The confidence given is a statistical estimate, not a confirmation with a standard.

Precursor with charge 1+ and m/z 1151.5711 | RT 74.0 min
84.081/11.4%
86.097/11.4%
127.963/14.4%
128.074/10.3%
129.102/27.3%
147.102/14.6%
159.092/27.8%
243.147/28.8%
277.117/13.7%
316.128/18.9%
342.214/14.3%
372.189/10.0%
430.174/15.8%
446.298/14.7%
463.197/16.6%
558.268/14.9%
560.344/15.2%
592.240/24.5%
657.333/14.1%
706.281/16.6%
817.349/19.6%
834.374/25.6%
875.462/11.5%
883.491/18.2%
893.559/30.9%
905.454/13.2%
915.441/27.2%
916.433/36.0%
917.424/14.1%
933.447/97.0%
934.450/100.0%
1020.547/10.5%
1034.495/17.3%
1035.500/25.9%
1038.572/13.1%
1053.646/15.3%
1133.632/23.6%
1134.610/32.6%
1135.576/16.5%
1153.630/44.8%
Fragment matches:
934.450 → b7 13C
933.447 → b7
159.092 → Imm-W
915.441 → b7-H2O
834.374 → b6
592.240 → b4
817.349 → b6-NH3
1034.495 → b8
706.281 → b5
463.197 → b3
430.174 → int WEN
560.344 → y5
558.268 → int WENK
446.298 → y4
342.214 → int NKV
277.117 → b2
905.454 → a7
875.462 → y7
84.081 → Imm-K-NH3
372.189 → int ENK
Best match: FEWENKVTV, 0.99
Mods: none
Elemental formula: C54H78N12O16
Calculated monoisotopic mass: 1150.5659 Da
Backbone bonds with an ion: 7 of 8
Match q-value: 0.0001
Protein: Coatomer subunit beta (COPB1, P53618)
Location: 847-855
Observed mass: 1150.564 Da

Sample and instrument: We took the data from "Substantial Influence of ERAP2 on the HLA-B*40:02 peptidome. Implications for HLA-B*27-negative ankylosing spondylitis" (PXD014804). Source organism: Homo sapiens. Sample conditions: strain: HMy2.C1R transfected with HLA-B*40:02; material: B lymphoblastoid cells; extract: HLA class I-bound peptides (W6/32 immunoaffinity, acid elution). Undigested sample; no protease applied. Instrument and fragmentation method: Q Exactive, HCD.